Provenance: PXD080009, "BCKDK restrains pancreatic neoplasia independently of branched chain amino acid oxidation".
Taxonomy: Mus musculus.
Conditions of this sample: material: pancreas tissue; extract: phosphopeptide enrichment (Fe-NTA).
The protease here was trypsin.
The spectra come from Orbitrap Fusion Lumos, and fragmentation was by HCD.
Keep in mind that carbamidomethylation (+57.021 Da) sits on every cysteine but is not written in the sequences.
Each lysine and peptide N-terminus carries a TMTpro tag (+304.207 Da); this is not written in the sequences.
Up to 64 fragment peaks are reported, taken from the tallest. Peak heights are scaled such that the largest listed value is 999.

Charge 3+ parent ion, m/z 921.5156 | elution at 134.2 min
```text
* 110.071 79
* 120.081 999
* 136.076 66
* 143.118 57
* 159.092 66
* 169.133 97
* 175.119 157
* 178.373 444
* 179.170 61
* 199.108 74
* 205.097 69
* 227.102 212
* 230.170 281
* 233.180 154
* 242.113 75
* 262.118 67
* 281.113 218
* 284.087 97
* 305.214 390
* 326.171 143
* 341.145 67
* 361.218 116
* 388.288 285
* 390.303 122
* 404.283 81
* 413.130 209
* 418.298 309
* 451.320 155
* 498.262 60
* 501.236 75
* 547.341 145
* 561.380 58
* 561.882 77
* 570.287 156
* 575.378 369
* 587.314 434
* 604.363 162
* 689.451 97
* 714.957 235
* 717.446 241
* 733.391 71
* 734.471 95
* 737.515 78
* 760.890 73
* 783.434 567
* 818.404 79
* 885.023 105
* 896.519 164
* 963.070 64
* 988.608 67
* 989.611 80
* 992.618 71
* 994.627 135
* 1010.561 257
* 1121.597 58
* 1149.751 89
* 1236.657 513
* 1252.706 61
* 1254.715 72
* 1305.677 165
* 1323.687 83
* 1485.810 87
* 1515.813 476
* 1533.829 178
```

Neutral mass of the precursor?
It comes to 2761.525 Da, via (m/z − 1.00728) × 3.

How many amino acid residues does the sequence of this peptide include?
The peptide is 19 residues long.

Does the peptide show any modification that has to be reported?
Yes, list phosphorylation on S8.

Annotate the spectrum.
* 175.119 = y1 +R
* 361.218 = y3 +VS
* 587.314 = y5 +PE
* 783.434 = y7 +PV
* 896.519 = y8 +L
* 1010.561 = y9 +N
* 1236.657 = y11 +PE
* 418.298 = b1 +L
* 547.341 = b2 +E
* 604.363 = b3 +G
* 717.446 = b4 +L
* 1149.751 = b5 +K
* 575.378 = b5++
* 570.287 = y5-NH3
* 1121.597 = y10-H2O
* 1305.677 = y12-H3PO4
* 1515.813 = y14-H3PO4
* 714.957 = b8-H3PO4++
* 885.023 = b11-H3PO4++
* 390.303 = a1
* 689.451 = a4
* 199.108 = internal-PE-CO
* 227.102 = internal-PE
* 326.171 = internal-VPE
* 341.145 = internal-PEN
* 305.214 = cleaved tag

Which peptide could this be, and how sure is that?
* LEGLKPLS(ph)PENLPVPEVSR (almost certain)